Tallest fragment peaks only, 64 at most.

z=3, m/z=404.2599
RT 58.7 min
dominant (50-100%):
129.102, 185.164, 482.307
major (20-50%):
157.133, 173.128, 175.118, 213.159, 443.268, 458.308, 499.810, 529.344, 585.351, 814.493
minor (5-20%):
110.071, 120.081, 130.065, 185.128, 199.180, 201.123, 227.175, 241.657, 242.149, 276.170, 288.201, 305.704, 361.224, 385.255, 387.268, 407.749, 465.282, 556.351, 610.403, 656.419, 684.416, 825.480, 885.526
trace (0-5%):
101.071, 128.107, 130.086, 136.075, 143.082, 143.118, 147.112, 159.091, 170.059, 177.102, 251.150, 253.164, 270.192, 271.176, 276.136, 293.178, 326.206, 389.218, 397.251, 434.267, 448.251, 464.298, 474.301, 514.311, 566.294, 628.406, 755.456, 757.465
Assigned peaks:
y1+ +R 175.118
y2+ +L 288.201
y3+ +P 385.255
y4+ +P 482.307
y4++ 241.657
y5+ +K 610.403
y5++ 305.704
y6+ +F 757.465
y7+ +G 814.493
y7++ 407.749
y8+ +A 885.526
y8++ 443.268
y9++ +L 499.810
y10++ +L 556.351
b2+ +VL 213.159
y2-H2O+ 270.192
y2-NH3+ 271.176
y4-H2O+ 464.298
y4-NH3+ 465.282
a2+ 185.164
LA-CO internal 157.133
LA internal 185.128
LL-CO internal 199.180
LL internal 227.175
LAG internal 242.149
AGF internal 276.136
FK internal 276.170
LAGF internal 389.218
immonium F 120.081
Best candidate: VLLAGFKPPLR - secure
Chemical formula: C59H99N15O12; Calculated monoisotopic mass: 1209.7598 Da; Precursor mass error: -1.6 ppm; From protein: RING finger protein 17 (RNF17, Q9BXT8); Measured neutral mass: 1209.758 Da; Order not fixed by the main ion series: none

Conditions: The sample was taken from Homo sapiens. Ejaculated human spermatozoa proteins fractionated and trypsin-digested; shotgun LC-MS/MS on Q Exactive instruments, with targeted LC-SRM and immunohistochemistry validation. Sample details: material: ejaculated spermatozoa. The digesting enzyme was trypsin. Note that fragmentation was by HCD.